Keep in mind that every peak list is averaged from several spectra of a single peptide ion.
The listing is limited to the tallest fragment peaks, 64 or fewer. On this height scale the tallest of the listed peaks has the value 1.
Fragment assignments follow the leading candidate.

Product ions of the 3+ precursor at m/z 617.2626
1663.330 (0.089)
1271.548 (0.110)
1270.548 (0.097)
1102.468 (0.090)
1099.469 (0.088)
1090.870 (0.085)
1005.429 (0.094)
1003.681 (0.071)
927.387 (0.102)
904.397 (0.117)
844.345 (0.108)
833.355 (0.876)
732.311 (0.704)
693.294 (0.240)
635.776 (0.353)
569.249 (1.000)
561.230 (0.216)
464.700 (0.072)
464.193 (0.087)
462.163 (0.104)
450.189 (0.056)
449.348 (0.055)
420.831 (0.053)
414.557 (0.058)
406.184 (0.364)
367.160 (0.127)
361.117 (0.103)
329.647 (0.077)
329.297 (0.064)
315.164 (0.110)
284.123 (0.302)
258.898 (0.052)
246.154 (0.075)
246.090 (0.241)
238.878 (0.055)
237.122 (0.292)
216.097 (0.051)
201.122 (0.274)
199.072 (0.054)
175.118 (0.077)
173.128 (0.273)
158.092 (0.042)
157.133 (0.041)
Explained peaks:
y1-NH3 158.092
a2 173.128
y1 175.118
b2 201.122
y2 246.154
int DPA 284.123
y3 406.184
y4 569.249
y11-H2O 2+ 635.776
y12-H2O 2+ 693.294
y5 732.311
y6 833.355
y7 904.397
y11-H2O 1270.548
y11-H2O 13C 1271.548
Putative peptide: VTN[Deamidated]MDPADTATYYC[Carbamidomethyl]AR
Confidence: high
Monoisotopic mass: 1848.7659 Da; Bonds covered: 8 of 15

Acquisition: Fragmentation type: HCD.